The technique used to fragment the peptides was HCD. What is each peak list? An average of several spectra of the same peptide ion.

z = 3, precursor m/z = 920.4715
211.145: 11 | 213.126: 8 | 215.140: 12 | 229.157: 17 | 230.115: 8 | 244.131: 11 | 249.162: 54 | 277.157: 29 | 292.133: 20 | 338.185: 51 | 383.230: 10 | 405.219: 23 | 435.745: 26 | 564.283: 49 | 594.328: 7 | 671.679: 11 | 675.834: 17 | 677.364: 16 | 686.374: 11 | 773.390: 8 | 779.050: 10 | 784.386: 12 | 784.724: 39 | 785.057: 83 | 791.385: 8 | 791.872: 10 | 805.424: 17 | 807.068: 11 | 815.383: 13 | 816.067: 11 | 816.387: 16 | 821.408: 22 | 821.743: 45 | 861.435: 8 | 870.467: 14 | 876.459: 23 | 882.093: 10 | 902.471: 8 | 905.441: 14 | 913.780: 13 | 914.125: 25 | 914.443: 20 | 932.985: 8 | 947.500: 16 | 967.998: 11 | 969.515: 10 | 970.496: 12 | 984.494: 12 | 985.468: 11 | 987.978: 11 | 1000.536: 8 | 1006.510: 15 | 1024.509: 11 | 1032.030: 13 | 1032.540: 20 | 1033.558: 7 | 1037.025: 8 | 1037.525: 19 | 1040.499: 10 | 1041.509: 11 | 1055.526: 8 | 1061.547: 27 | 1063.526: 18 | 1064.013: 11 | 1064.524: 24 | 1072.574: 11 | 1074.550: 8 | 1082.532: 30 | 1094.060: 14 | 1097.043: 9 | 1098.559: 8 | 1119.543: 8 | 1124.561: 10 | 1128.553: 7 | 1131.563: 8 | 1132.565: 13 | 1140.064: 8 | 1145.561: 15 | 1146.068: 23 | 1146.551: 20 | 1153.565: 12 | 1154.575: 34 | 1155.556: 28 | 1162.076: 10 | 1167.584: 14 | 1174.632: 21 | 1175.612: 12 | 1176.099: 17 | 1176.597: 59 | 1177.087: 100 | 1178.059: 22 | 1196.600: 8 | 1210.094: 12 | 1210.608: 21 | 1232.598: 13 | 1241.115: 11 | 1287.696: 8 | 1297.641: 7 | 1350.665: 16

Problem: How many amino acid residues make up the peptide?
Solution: The peptide has 24 residues.

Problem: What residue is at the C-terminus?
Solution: Arginine, symbol R.

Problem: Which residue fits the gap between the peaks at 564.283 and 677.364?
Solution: Gap: 113.081 | Match: leucine or isoleucine (L/I) | Residue mass: 113.084

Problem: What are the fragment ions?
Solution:
mz,ion
338.19,y2 +YR
564.28,y4 +PE
677.36,y5 +I
805.42,y6 +Q
876.46,y7 +A
947.50,y8 +A
1061.55,y9 +N
1174.63,y10 +L
1287.70,y11 +I
277.16,b2 +LY
405.22,b3 +Q
816.39,b7
249.16,a2

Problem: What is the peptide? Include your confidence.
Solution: LYQPQDATTNPS[+43.0058]LILNAAQIPEYR
Confidence: 99%

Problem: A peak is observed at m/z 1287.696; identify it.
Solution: At m/z 1287.696: y11, corresponding to the last 11 residues (ILNAAQIPEYR), charge 1+.

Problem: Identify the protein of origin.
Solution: Transaldolase B (talB, P0A870), residues 26 to 49.

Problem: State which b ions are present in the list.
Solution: b2, b3 and b7.

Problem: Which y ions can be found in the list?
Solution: y2, y4, y5, y6, y7, y8, y9, y10 and y11.